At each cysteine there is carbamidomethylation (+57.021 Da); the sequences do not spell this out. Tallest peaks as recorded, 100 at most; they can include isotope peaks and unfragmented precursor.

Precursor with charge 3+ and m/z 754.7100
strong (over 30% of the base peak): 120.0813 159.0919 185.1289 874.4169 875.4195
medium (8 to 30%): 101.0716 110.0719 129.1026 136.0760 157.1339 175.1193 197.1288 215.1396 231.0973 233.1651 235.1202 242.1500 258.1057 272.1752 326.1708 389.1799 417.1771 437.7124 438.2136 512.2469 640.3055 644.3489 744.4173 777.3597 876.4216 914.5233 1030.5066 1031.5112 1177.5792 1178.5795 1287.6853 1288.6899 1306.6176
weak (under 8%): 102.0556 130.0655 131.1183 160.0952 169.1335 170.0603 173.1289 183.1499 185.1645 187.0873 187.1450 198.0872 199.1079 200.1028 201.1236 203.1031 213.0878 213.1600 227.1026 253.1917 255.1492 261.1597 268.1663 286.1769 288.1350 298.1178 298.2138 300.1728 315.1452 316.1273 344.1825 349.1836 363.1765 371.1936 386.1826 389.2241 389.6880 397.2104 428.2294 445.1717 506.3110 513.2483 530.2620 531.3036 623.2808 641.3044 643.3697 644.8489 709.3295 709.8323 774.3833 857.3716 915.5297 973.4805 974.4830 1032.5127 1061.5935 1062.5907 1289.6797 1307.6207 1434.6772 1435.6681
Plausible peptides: {"LALTEWLQEFGVPHQYSSR picked at isotope +1": 0.85, "LALTEWLQ(+0.98)EFGVPHQYSSR": 0.05}
Either deamidation, or the instrument picked a heavier isotope.
Mods: none; Molecular formula: C104H153N27O30; Monoisotopic mass: 2260.1277 Da; Matched intensity: 73%; Cleavages seen: 14 of 18; Neutral mass: 2261.108 Da (M+1 peak); Order taken from the database: L1-A2, T4-W6
Peak annotations (first sequence): [(101.0716, "Imm-Q"), (102.0556, "Imm-E"), (110.0719, "Imm-H"), (120.0813, "Imm-F"), (136.0760, "Imm-Y"), (157.1339, "a2"), (159.0919, "Imm-W"), (160.0952, "Imm-W isotope"), (169.1335, "internal-VP-CO"), (175.1193, "y1"), (185.1289, "b2"), (187.1450, "internal-LT-CO"), (197.1288, "internal-VP"), (203.1031, "internal-TE-CO"), (213.0878, "internal-TE-H2O"), (215.1396, "internal-LT"), (231.0973, "internal-TE"), (235.1202, "internal-PH"), (242.1500, "internal-LQ"), (268.1663, "internal-ALT-H2O"), (272.1752, "internal-WL-CO"), (286.1769, "internal-ALT"), (288.1350, "internal-EW-CO"), (298.1178, "internal-EW-H2O"), (298.2138, "b3"), (300.1728, "internal-WL"), (316.1273, "internal-EW"), (326.1708, "internal-LTE-H2O"), (344.1825, "internal-LTE"), (349.1836, "y3"), (363.1765, "internal-PHQ"), (371.1936, "internal-LQE"), (417.1771, "internal-TEW"), (428.2294, "internal-WLQ"), (437.7124, "y7++"), (438.2136, "y7++ isotope"), (512.2469, "y4"), (513.2483, "y4 isotope"), (530.2620, "internal-LTEW"), (623.2808, "y5-NH3"), (640.3055, "y5"), (641.3044, "y5 isotope"), (709.3295, "y12-NH3++"), (709.8323, "y12-NH3++ isotope"), (774.3833, "y13++"), (777.3597, "y6"), (874.4169, "y7"), (875.4195, "y7 isotope"), (876.4216, "y7 2nd isotope"), (973.4805, "y8"), (974.4830, "y8 isotope"), (1030.5066, "y9"), (1031.5112, "y9 isotope"), (1032.5127, "y9 2nd isotope"), (1177.5792, "y10"), (1178.5795, "y10 isotope"), (1306.6176, "y11"), (1307.6207, "y11 isotope"), (1434.6772, "y12")]

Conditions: Biological source: Homo sapiens. Recorded for this sample: strain: ZR-75-1; material: cultured breast cancer cells; health: breast carcinoma cell line; method: label-free LC-MS/MS, Q Exactive. Proteolysis was carried out with trypsin. Fragmentation | HCD.